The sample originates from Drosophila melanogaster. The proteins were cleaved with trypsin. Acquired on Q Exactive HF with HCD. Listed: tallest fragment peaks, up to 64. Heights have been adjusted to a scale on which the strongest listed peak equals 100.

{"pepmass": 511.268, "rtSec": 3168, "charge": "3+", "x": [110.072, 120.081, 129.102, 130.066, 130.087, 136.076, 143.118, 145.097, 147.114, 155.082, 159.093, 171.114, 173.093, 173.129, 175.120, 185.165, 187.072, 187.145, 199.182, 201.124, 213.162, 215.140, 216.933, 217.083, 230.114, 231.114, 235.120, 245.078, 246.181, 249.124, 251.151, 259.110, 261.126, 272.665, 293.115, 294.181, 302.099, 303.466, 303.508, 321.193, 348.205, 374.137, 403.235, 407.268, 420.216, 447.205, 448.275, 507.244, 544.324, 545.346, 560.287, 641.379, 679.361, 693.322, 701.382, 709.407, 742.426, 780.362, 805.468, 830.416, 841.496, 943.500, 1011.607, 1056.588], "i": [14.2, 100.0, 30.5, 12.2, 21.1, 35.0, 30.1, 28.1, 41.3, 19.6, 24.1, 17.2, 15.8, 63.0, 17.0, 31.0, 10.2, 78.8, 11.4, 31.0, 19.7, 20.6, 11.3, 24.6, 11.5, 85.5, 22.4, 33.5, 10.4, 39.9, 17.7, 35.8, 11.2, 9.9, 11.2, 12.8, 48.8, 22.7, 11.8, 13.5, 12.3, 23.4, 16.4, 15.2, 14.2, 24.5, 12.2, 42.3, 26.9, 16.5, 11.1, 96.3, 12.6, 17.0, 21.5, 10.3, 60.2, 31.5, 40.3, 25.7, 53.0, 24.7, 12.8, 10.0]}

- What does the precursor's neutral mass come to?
  That works out to 1530.782 Da: (m/z − 1.00728) × 3.

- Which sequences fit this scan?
  EFDEGLVTPHLFK
Reliability: probable

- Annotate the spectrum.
  147.114 [y1]; 294.181 [y2]; 407.268 [y3]; 544.324 [y4]; 272.665 [y4^2]; 641.379 [y5]; 321.193 [y5^2]; 742.426 [y6]; 841.496 [y7]; 1011.607 [y9]; 129.102 [y1-H2O]; 130.087 [y1-NH3]; 259.110 [b2-H2O]; 374.137 [b3-H2O]; 249.124 [a2]; 302.099 [int(DEG)]; 348.205 [int(PHL)]; 110.072 [imm. H]; 120.081 [imm. F]

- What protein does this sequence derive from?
  Adenosine deaminase (Adgf-A, Q9VVK5), residues 106 to 118.